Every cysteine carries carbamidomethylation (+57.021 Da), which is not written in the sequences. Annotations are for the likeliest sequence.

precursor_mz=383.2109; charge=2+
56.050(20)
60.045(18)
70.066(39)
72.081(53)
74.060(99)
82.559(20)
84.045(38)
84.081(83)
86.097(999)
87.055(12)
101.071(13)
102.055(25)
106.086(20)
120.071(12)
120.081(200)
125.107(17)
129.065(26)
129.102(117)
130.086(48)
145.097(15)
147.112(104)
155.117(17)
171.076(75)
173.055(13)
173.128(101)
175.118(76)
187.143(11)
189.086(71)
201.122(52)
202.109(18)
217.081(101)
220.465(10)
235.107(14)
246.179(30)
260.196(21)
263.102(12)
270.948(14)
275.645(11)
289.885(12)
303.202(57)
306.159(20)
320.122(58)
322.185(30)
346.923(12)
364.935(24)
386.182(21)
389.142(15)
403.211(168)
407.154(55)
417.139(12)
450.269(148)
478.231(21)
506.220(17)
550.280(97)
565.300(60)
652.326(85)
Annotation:
* 60.05 = S immonium
* 72.08 = V immonium
* 84.08 = K-NH3 immonium
* 86.10 = L/I immonium
* 120.08 = F immonium
* 129.10 = y1-H2O
* 130.09 = y1-NH3
* 147.11 = y1
* 173.13 = a2
* 201.12 = b2
* 235.11 = DF-CO internal
* 246.18 = y2
* 263.10 = DF internal
* 303.20 = y3
* 320.12 = DFG internal
* 407.15 = SDFG internal
* 450.27 = y4
* 565.30 = y5
* 652.33 = y6
Call: LSDFGVK
Match probability: 0.99
Modified residues: none; Theoretical neutral mass: 764.4069 Da; Precursor mass error: +0.5 ppm; Explained intensity: 65%; Bonds covered: 6 of 6; Species: Bacillus atrophaeus

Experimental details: The biological material was derived from Bacillus atrophaeus ATCC 9372. Recorded for this sample: strain: ATCC 9372; material: spores; extract: SDS-PAGE single band, trypsin digest. The protease used was trypsin. Analysis was carried out on Q Exactive HF.